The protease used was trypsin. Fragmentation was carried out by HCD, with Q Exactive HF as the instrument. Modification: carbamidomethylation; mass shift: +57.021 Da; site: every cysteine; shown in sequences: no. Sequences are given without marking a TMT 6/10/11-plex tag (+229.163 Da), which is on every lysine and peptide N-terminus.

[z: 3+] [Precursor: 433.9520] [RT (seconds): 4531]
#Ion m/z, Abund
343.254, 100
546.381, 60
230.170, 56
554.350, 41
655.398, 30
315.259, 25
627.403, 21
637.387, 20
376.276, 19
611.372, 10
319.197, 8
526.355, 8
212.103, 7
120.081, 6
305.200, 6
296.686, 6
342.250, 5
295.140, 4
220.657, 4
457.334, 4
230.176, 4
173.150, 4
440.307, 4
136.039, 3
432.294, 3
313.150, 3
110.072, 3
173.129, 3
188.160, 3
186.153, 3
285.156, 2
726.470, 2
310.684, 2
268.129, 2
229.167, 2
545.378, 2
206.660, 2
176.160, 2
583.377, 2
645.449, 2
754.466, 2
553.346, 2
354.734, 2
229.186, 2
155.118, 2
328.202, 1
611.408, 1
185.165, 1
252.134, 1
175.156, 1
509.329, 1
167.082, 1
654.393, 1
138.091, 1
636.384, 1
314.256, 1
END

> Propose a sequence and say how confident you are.
1. LPNTVLGK: 0.99

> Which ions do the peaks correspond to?
343.254 = b1 | 546.381 = y3 | 230.170 = intact tag | 554.350 = b3 | 655.398 = b4 | 315.259 = a1 | 627.403 = a4 | 637.387 = b4-18 | 376.276 = y1 | 526.355 = a3 | 212.103 = int. PN | 295.140 = int. PNT-18 | 440.307 = b2 | 313.150 = int. PNT | 726.470 = a5 | 645.449 = y4 | 754.466 = b5